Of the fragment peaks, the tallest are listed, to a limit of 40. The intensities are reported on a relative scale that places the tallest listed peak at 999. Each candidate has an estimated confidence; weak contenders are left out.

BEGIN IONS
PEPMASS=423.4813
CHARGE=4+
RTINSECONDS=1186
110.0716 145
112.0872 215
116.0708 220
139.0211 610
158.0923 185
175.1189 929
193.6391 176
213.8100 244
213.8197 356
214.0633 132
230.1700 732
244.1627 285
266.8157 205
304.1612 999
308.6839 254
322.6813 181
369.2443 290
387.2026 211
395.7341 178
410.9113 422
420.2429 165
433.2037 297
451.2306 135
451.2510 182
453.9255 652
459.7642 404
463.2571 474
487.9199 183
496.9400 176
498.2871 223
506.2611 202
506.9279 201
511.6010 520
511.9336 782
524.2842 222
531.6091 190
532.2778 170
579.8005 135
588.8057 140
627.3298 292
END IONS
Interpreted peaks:
imm(R-NH3) 112.0872
y1-NH3 158.0923
y1 175.1189
b1²⁺ 193.6391
whole tag 230.1700
y2 304.1612
b3²⁺ 322.6813
b4²⁺ 387.2026
y4²⁺ 395.7341
b6³⁺ 420.2429
y3 433.2037
b5²⁺ 451.2306
y5-NH3²⁺ 451.2510
y5²⁺ 459.7642
b7³⁺ 463.2571
b2-NH3 498.2871
y6²⁺ 524.2842
y7-H2O²⁺ 579.8005
y7²⁺ 588.8057
b3-NH3 627.3298
Possible peptides:
1. [TMT6plex]-REEEQK[TMT6plex]EER [near certain, 99%]
Formula: C64[13C]8H121N19[15N]2O25
Precursor mass error: -5.4 ppm
Share of listed intensity explained: 51%
Bond coverage: 8 of 8
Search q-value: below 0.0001
Observed mass: 1689.896 Da

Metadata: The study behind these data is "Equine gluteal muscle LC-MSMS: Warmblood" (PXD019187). Source species: Equus caballus. Experimental condition: strain: Warmblood; material: gluteus medius muscle; mixed groups: myofibrillar myopathy and control horses in one TMT10 set; extract: RIPA buffer protein extract, tryptic peptides. Proteins were cut into peptides with trypsin. The instrument was Q Exactive HF.